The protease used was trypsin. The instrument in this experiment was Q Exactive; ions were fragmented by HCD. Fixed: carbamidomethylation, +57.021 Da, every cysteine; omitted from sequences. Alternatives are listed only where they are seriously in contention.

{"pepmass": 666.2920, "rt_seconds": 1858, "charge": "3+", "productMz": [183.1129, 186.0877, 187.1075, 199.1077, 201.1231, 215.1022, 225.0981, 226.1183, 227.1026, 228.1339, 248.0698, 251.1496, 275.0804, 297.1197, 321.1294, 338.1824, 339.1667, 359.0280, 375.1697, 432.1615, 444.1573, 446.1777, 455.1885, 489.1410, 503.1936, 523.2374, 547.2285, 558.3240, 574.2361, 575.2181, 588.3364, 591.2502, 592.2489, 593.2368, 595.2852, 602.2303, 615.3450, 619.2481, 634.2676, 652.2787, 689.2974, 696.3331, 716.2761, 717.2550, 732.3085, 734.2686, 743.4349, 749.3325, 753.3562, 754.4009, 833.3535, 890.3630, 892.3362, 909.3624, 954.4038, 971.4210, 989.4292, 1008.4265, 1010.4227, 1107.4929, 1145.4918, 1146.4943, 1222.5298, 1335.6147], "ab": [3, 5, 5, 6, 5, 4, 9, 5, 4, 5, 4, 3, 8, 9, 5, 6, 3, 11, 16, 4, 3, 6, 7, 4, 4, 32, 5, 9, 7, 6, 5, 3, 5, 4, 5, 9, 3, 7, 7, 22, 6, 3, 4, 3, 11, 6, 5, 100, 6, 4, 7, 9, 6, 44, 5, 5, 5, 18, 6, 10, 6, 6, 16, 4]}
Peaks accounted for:
523.24 y5
652.28 y6
749.33 y7
375.17 y7²⁺
909.36 y8
455.19 y8²⁺
1008.43 y9
1107.49 y10
1222.53 y11
1335.61 y12
890.36 b9
989.43 b10
225.10 y4-NH3²⁺
634.27 y6-H2O
732.31 y7-NH3
892.34 y8-NH3
446.18 y8-H2O²⁺
226.12 b3-H2O
971.42 b10-H2O
187.11 VS internal
199.11 PE-CO internal
215.10 DV internal
227.10 PE internal
228.13 NI internal
248.07 SC internal
275.08 CN internal
444.16 CPEG internal
503.19 CNID internal
575.22 PEGN(-nh3)GH internal
First choice: GVSGSCNIDVVCPEGN(-nh3)GHR (0.35)
Neutral mass: 1995.854 Da